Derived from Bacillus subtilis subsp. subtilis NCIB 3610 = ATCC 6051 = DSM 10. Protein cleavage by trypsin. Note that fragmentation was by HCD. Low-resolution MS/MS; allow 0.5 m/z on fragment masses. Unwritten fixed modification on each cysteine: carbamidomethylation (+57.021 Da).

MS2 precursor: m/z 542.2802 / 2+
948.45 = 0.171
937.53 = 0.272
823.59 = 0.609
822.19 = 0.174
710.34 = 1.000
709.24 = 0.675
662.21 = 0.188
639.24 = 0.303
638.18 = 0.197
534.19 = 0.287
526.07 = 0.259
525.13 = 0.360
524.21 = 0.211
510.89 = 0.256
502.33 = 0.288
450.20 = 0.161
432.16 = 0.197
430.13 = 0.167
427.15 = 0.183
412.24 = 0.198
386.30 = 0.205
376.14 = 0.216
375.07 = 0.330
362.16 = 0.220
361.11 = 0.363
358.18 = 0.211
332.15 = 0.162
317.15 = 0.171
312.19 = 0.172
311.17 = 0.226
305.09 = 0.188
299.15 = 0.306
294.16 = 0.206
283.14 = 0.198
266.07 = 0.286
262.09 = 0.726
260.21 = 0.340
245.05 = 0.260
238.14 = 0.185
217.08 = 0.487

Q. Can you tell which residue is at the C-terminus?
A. Lysine, written K.

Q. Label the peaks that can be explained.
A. y2 260.21, y3 361.11, y4 524.21, y5 638.18, y6 709.24, y7 822.19, b2 262.09, b3 375.07, b8 937.53, b2-NH3 245.05, b3-NH3 358.18

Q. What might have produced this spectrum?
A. M(ox)NIANYTLK
Posterior probability: 99%

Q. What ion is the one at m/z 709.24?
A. m/z 709.24, ion y6, the last 6 residues (ANYTLK), charge 1+.